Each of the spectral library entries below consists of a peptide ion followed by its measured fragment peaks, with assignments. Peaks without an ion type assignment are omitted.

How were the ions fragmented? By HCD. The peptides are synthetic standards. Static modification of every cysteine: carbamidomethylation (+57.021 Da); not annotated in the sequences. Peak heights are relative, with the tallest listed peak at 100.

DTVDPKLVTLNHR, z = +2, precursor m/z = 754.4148
175.12, 3.6 "y1"
217.08, 3.8 "b2"
226.15, 5.7 "int PK"
298.14, 3.1 "b3-H2O"
312.18, 1.4 "y2"
316.15, 1.3 "b3"
339.24, 1.7 "int PKL"
426.22, 2.0 "y3"
431.18, 5.0 "b4"
438.31, 1.4 "int PKLV"
490.80, 1.0 "y8 2+"
530.33, 1.0 "y9-H2O 2+"
530.82, 2.0 "y9-NH3 2+"
539.33, 100.0 "y9 2+"
587.84, 1.0 "y10-H2O 2+"
596.84, 5.7 "y10 2+"
640.35, 7.6 "y5"
646.38, 3.3 "y11 2+"
696.90, 10.6 "y12 2+"
739.42, 8.7 "y6"
745.42, 9.9 "precursor-H2O 2+"
745.91, 22.8 "precursor-NH3 2+"
769.41, 3.9 "b7"
852.51, 8.0 "y7"
868.48, 3.0 "b8"
1077.65, 11.0 "y9"
1192.68, 2.5 "y10"
1333.71, 1.5 "b12"
Chance of being right: 99%

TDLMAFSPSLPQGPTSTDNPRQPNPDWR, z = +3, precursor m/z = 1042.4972
175.12, 7.0 "y1"
203.08, 3.6 "int MA"
217.08, 13.9 "b2"
217.14, 3.8 "int LM-CO"
245.13, 5.8 "int LM"
316.17, 3.9 "int LMA"
330.17, 34.1 "b3"
360.16, 4.5 "int DLM"
361.20, 100.0 "y2"
431.20, 4.0 "int DLMA"
461.21, 5.0 "b4"
514.24, 4.8 "b5-H2O"
532.24, 8.0 "b5"
640.32, 10.3 "y10 2+"
679.31, 3.3 "b6"
766.34, 3.7 "b7"
890.93, 3.4 "y15 2+"
919.44, 11.0 "y16 2+"
1023.48, 5.7 "y18-NH3 2+"
1031.99, 40.4 "y18 2+"
1132.06, 4.5 "y20 2+"
1172.07, 4.5 "y21-NH3 2+"
1180.58, 46.0 "y21 2+"
1215.58, 3.5 "y22-NH3 2+"
1224.08, 24.7 "y22 2+"
1262.60, 3.4 "y10-NH3"
1279.63, 11.7 "y10"
1297.62, 15.6 "y23 2+"
1333.14, 8.2 "y24 2+"
1333.64, 16.4 "y24 2+ 13C"
Chance of being right: 99%